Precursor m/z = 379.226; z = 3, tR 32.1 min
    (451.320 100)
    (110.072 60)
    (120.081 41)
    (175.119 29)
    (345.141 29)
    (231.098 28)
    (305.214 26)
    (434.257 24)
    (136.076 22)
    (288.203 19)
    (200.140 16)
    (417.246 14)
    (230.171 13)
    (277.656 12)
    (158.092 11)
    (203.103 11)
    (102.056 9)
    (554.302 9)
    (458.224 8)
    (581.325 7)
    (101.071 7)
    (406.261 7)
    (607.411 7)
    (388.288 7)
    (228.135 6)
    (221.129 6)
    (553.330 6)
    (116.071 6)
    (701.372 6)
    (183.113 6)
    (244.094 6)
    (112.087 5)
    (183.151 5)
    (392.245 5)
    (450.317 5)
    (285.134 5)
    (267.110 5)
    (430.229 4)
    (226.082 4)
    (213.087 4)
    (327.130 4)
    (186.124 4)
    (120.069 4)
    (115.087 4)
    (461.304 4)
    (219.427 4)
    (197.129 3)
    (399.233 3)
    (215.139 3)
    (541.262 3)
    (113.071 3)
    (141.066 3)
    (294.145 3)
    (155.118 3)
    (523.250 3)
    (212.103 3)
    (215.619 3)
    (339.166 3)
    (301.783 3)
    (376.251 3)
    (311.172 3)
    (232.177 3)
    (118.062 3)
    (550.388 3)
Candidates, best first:
* TENIAGVK(tmtpro) - 0.99
Formula: C43[13C]7H87N11[15N]2O16; Theoretical neutral mass: 1134.6569 Da; Cleavages seen: 6 of 7; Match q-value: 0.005; From protein: V-type proton ATPase subunit D (VHA-D, Q9XGM1); Protein positions: 100-107; Protein's organism: Arabidopsis thaliana; Residues the ladder does not order: T1-E2
Annotated peaks: 102.056 imm E, 203.103 a2+, 213.087 b2-H2O+, 228.135 int AGV, 231.098 b2+, 305.214 tag ion, 327.130 b3-H2O+, 345.141 b3+, 430.229 a4+, 451.320 y1+, 458.224 b4+, 550.388 y2+, 607.411 y3+

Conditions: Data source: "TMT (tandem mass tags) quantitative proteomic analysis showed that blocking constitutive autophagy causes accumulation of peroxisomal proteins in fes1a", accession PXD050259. The origin of the sample is Arabidopsis thaliana. Recorded for this sample: material: seedlings; medium: MS solid medium. Protease: trypsin. Fragmentation: HCD; instrument: Q Exactive HF.